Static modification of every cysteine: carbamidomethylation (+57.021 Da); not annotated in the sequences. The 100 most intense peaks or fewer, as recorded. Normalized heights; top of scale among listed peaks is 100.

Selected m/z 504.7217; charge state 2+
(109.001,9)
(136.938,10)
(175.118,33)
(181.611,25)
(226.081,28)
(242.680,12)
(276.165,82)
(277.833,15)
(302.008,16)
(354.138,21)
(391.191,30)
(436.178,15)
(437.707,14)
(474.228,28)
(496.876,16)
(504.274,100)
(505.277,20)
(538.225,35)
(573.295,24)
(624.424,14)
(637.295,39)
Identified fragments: 175.118 (y1) | 226.081 (b2-H2O) | 276.165 (y2) | 354.138 (b3-H2O) | 391.191 (y3) | 474.228 (y4-CH4SO) | 538.225 (y4) | 573.295 (y5-CH4SO) | 637.295 (y5)
ID: ENQVM(ox)DTR (99%)
Theoretical neutral mass: 1007.4342 Da; Share of listed intensity explained: 54%; Bond coverage: 5 of 7; Cleavage: one end was not made by the enzyme

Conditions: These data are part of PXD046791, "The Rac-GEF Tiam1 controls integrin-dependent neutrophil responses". Sample species: Mus musculus. The sample: material: neutrophils; treatment: fMLP; bait GST-Rac1-G15A; extract: GST-Rac1-G15A pull-down, high-pH reversed-phase fractions. Peptides were produced with trypsin as the protease. Instrument: Orbitrap Fusion Lumos; fragmentation: HCD.